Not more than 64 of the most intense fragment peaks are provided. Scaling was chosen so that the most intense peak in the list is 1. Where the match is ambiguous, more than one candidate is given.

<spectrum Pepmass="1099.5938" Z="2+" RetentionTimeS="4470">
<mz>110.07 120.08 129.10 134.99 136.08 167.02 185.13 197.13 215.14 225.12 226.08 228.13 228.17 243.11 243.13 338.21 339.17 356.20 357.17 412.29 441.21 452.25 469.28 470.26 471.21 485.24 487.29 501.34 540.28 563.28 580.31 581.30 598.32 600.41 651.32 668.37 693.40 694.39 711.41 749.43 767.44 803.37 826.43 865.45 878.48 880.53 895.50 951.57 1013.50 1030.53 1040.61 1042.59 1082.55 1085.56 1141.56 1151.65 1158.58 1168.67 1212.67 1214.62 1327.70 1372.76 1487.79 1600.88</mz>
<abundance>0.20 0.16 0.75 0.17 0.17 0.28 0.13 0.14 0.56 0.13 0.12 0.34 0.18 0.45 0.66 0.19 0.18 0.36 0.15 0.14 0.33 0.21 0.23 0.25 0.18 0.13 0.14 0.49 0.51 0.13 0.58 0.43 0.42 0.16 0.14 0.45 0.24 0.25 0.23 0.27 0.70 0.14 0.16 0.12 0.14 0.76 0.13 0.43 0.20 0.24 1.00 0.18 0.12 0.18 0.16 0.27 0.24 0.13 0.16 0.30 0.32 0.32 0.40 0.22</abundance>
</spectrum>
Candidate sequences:
#1 ELLNQLDGFQPNTQVKVIAA - 0.90
Calculated mass: 2197.1743 Da
Mass error: -0.6 ppm
Matched intensity: 63%
Backbone bonds with an ion: 9 of 19
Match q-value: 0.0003
Protein's organism: Homo sapiens
Precursor neutral mass: 2197.173 Da
Residues whose order the peaks leave open: E1-L2, L3-N4, G8-F9, P11-Q14, K16-A20
Fragment assignments: 501.34 is y5, 600.41 is y6, 1040.61 is y10, 1168.67 is y11, 1372.76 is y13, 1487.79 is y14, 1600.88 is y15, 243.13 is b2, 470.26 is b4, 598.32 is b5, 711.41 is b6, 826.43 is b7, 1030.53 is b9, 1158.58 is b10, 1151.65 is y11-NH3, 225.12 is b2-H2O, 338.21 is b3-H2O, 452.25 is b4-H2O, 580.31 is b5-H2O, 581.30 is b5-NH3, 693.40 is b6-H2O, 694.39 is b6-NH3, 865.45 is b8-H2O, 1013.50 is b9-NH3, 1141.56 is b10-NH3, 215.14 is a2, 185.13 is IA internal, 228.13 is LN internal, 228.17 is VK internal, 243.11 is NQ internal, 356.20 is LNQ internal, 412.29 is KVIA internal, 441.21 is QPNT internal, 469.28 is LLNQ internal, 540.28 is PNTQV internal, 668.37 is PNTQVK internal, 120.08 is immonium F

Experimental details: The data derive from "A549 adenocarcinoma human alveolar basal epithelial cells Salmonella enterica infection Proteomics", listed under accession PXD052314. Species in the dataset: Escherichia coli and Homo sapiens. Experimental condition: strain: A549; material: cells. Data were acquired on peptides that had not been treated with a protease. Instrument used: Orbitrap Exploris 480. Fragmentation used: HCD.